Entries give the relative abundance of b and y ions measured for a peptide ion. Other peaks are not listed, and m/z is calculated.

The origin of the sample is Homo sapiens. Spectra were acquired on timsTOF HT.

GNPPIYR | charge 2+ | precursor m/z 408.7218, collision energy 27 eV
[645.372, 100%] = y5
[548.319, 61%] = y4
[338.182, 46%] = y2
[479.261, 35%] = b5
[451.266, 25%] = y3

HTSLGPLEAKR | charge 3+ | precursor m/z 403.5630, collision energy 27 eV
[374.251, 100%] = y3
[357.219, 62%] = y6^2
[496.251, 46%] = b5
[713.430, 39%] = y6
[503.294, 35%] = y4
[616.378, 30%] = y5
[706.388, 30%] = b7
[770.452, 17%] = y7
[326.146, 13%] = b3
[883.536, 13%] = y8

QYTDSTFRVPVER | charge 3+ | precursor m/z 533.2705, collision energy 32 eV
[653.841, 100%] = y11^2
[451.764, 77%] = y7^2
[502.288, 51%] = y8^2
[500.283, 49%] = y4
[545.804, 48%] = y9^2
[603.317, 44%] = y10^2
[735.373, 37%] = y12^2
[599.351, 35%] = y5

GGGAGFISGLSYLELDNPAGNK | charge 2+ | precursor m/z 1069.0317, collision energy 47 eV
[447.199, 100%] = b6
[600.310, 74%] = y6
[1070.548, 62%] = y10
[817.420, 53%] = b10
[486.267, 48%] = y5
[560.283, 41%] = b7
[1577.781, 40%] = y15
[318.177, 39%] = y3
[704.336, 38%] = b9
[828.421, 37%] = y8
[243.109, 37%] = b4
[300.130, 37%] = b5
[1490.749, 37%] = y14
[647.315, 35%] = b8
[261.156, 33%] = y2
[1320.643, 30%] = y12
[957.464, 29%] = y9
[1067.516, 24%] = b12
[1233.611, 23%] = y11
[1309.642, 23%] = b14
[389.214, 22%] = y4
[1690.865, 19%] = y16
[1422.726, 18%] = b15
[1433.727, 18%] = y13
[1537.753, 18%] = b16
[715.337, 18%] = y7
[904.452, 14%] = b11
[1180.600, 12%] = b13

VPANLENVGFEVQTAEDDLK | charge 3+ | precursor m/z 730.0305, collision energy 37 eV
[690.330, 100%] = y6
[791.378, 87%] = y7
[919.437, 86%] = y8
[260.197, 64%] = y2
[1170.579, 53%] = b11
[1041.536, 52%] = b10
[837.446, 50%] = b8
[624.335, 50%] = b6
[738.378, 47%] = b7
[1018.505, 44%] = y9
[382.208, 43%] = b4
[490.251, 40%] = y4
[619.293, 40%] = y5
[894.468, 36%] = b9
[1147.548, 35%] = y10
[509.756, 31%] = y9^2
[495.293, 24%] = b5

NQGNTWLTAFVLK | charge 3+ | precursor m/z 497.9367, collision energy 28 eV
[506.334, 100%] = y4
[678.419, 64%] = y6
[791.503, 62%] = y7
[515.221, 41%] = b5
[260.197, 40%] = y2
[701.300, 38%] = b6
[977.582, 35%] = y8

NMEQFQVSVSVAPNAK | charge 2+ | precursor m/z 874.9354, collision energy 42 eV
[429.246, 100%] = y4
[872.484, 85%] = y9
[500.283, 80%] = y5
[686.383, 69%] = y7
[503.192, 52%] = b4
[650.260, 51%] = b5
[246.091, 41%] = b2
[1099.611, 41%] = y11
[778.319, 38%] = b6
[785.452, 35%] = y8
[599.351, 28%] = y6
[1063.488, 25%] = b9
[375.133, 21%] = b3
[1246.679, 19%] = y12
[332.193, 16%] = y3
[877.387, 16%] = b7
[971.552, 15%] = y10
[964.419, 14%] = b8
[1374.738, 12%] = y13
[1320.625, 11%] = b12

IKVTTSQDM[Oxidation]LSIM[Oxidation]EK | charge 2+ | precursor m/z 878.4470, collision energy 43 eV
[543.350, 100%] = b5
[1126.512, 74%] = y9
[242.186, 72%] = b2
[630.382, 72%] = b6
[623.307, 70%] = y5
[736.391, 60%] = y6
[341.255, 50%] = b3
[1514.708, 50%] = y13
[1213.544, 42%] = y10
[1415.639, 40%] = y12
[758.441, 38%] = b7
[442.302, 35%] = b4
[423.191, 33%] = y3
[883.426, 33%] = y7
[1220.619, 33%] = b11
[1314.592, 25%] = y11
[998.453, 24%] = y8